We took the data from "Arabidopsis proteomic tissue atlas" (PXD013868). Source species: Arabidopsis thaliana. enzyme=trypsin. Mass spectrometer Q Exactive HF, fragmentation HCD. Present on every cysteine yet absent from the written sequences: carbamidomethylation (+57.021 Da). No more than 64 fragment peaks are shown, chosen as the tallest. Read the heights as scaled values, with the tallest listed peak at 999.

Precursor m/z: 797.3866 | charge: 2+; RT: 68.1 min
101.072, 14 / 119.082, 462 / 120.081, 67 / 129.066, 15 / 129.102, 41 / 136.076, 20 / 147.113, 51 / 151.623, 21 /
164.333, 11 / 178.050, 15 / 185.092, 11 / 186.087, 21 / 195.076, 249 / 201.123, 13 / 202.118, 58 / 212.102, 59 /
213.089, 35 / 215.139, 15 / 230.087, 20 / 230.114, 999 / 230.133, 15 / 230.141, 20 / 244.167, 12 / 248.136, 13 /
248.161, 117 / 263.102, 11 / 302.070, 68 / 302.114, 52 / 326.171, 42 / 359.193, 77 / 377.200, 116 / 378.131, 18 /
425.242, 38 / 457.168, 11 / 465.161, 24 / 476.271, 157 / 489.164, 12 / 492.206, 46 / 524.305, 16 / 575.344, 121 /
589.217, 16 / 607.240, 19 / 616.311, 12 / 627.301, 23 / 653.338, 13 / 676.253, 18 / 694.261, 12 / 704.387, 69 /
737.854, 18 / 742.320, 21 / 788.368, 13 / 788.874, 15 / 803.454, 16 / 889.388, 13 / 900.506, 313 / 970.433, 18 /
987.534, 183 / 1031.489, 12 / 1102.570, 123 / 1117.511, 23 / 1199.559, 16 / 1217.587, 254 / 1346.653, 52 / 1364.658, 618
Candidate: TQFDDSPVEVVETK (0.99)
Mods: none | Calculated mass: 1592.7570 Da | Error: +1.0 ppm | Share of listed intensity explained: 76% | Bonds covered: 11 of 13 | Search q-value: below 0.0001
Peak labels:
101.072 → imm(Q)
120.081 → imm(F)
129.102 → y1-18
147.113 → y1
185.092 → int. SP
202.118 → a2
212.102 → b2-18
213.089 → b2-17
230.114 → b2
248.161 → y2
263.102 → int. FD
326.171 → int. PVE
359.193 → y3-18
377.200 → y3
378.131 → int. FDD
425.242 → int. PVEV
465.161 → int. FDDS
476.271 → y4
492.206 → b4
524.305 → int. PVEVV
575.344 → y5
589.217 → b5-18
607.240 → b5
676.253 → b6-18
694.261 → b6
704.387 → y6
737.854 → y13-18(2+)
788.368 → p-18(2+)
788.874 → p-17(2+)
803.454 → y7
900.506 → y8
987.534 → y9
1102.570 → y10
1199.559 → b11-18
1217.587 → b11
1346.653 → y12-18
1364.658 → y12